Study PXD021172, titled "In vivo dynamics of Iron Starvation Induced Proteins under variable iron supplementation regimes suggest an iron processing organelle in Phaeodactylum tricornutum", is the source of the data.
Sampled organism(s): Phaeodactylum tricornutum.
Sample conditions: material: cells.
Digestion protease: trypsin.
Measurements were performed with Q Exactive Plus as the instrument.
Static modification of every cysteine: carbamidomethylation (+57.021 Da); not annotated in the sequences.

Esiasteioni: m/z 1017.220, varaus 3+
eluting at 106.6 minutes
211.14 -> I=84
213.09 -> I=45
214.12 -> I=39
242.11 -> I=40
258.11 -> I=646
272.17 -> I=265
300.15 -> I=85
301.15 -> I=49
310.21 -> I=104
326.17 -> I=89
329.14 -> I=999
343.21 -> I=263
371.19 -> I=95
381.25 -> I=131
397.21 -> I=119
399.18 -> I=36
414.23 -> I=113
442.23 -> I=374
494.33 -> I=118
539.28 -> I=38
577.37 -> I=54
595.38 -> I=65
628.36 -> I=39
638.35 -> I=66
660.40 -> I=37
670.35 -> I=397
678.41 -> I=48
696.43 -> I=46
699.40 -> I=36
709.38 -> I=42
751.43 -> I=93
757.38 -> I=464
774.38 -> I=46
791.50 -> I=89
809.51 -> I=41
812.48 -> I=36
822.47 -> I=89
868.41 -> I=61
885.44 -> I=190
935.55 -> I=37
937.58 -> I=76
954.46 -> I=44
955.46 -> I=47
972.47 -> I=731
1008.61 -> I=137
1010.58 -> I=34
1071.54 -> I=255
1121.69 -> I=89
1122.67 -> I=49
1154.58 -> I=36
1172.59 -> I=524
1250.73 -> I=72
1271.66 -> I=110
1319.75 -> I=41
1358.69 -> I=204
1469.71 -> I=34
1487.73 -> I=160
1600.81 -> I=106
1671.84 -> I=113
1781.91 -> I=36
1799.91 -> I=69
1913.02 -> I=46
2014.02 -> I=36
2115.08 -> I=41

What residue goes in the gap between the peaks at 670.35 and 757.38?
That is a gap of 87.03, so it matches serine (S) (residue mass 87.03).

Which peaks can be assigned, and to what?
272.17 y2 +PR
343.21 y3 +A
670.35 y6 +PTE
757.38 y7 +S
885.44 y8 +Q
972.47 y9 +S
1071.54 y10 +V
1172.59 y11 +T
1271.66 y12 +V
1358.69 y13 +S
1487.73 y14 +E
1600.81 y15 +L
1671.84 y16 +A
1799.91 y17 +Q
2014.02 y19 +TL
2115.08 y20 +T
258.11 b3 +DAA
329.14 b4 +A
442.23 b5 +L
539.28 b6 +P
751.43 b8 +LV
822.47 b9 +A
935.55 b10 +L
1250.73 b13 +TTL
868.41 y8-NH3
954.46 y9-H2O
1154.58 y11-H2O
1469.71 y14-H2O
301.15 a4
414.23 a5
211.14 internal-LP
214.12 internal-AAA
310.21 internal-PLV
381.25 internal-PLVA
399.18 internal-PTEA
494.33 internal-PLVAL
595.38 internal-PLVALT

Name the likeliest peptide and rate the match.
DAAALPLVALTTLQALESVTVSQSPTEAPR (prob. 0.98)